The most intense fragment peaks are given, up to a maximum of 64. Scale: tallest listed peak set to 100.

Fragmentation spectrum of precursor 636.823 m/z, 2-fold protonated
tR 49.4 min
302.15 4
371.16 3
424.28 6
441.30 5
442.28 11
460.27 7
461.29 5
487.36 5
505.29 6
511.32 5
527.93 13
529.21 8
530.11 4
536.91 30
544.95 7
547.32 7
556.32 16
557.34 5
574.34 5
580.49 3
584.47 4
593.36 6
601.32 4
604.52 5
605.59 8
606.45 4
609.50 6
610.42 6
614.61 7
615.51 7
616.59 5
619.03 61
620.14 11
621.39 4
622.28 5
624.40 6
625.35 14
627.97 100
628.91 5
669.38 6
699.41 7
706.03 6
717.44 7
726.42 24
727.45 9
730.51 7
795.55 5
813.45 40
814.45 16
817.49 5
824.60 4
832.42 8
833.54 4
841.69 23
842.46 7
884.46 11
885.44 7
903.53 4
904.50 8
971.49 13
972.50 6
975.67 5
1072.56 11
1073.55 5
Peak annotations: parent-H2O++ = 627.97 | y8 = 813.45 | y11++ = 536.91 | y7 = 726.42 | y5 = 556.32 | y10 = 971.49 | y11-H2O++ = 527.93 | y9 = 884.46 | y11 = 1072.56 | b5-H2O = 442.28 | y7 13C = 727.45 | b9 = 832.42 | b6-H2O = 529.21 | b5 = 460.27 | b6 = 547.32 | b8-H2O = 699.41 | b8 = 717.44 | y12++ = 593.36 | y10 13C = 972.50 | y6 = 669.38 | y4 = 441.30 | y11 13C = 1073.55 | y5 13C = 557.34 | b3 = 302.15 | b9 13C = 833.54 | b6-H2O 13C = 530.11 | b10 = 903.53 | b4-H2O = 371.16
Top candidate: SLTSASGIDALTH
Confidence in the match: 99%
Other contenders: none in contention
Chemical formula: C53H89N15O21
Calculated monoisotopic mass: 1271.6357 Da
Share of listed intensity explained: 56%
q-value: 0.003
Protein match: Aldehyde-alcohol dehydrogenase (adhE1, Q184F6)
Taxon: Clostridioides difficile
Precursor neutral mass: 1271.631 Da

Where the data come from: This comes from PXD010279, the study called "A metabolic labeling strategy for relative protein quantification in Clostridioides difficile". Source species: Clostridioides difficile 630. Sample details: strain: 630Δerm; material: cells; extract: cytosolic protein fraction; medium: brain heart infusion (BHI) complex medium; time: late exponential phase; internal standard: 15N-labelled cells grown on 15N-CDCM. Protease: trypsin. Instrument = LTQ Orbitrap Velos; fragmentation = CID. Fragments were measured at unit resolution, so match them within 0.5 m/z.